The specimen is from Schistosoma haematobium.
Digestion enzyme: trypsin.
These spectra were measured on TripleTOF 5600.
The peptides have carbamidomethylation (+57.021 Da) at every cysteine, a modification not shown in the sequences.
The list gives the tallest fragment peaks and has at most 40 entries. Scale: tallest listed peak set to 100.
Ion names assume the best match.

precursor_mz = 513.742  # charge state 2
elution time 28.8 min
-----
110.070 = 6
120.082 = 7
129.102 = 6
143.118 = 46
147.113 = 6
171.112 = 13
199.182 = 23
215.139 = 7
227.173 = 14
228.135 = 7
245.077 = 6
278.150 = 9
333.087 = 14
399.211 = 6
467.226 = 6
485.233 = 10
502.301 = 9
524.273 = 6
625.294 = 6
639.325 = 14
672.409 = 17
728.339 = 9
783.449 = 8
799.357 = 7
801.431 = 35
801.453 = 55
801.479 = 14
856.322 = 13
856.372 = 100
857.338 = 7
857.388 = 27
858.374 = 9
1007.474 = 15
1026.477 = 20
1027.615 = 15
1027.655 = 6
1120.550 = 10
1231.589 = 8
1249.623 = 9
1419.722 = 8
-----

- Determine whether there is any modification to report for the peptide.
  No modification to report.

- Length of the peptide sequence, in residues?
  9 amino acid residues.

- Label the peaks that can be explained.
  147.113,y1
278.150,y2
639.325,y5
799.357,y6
856.372,y7
485.233,y8^2+
171.112,b2
228.135,b3
129.102,y1-H2O
143.118,a2
1026.477,prec
333.087,int GCD
120.082,Imm-F

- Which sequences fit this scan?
  GLGCDFVMK
Match confidence: high
Not ruled out: none found

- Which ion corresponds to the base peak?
  That peak, m/z 856.372, is y7: the last 7 residues (GCDFVMK), charge 1+.

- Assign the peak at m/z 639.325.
  m/z 639.325 is y5: the last 5 residues (DFVMK), charge 1+.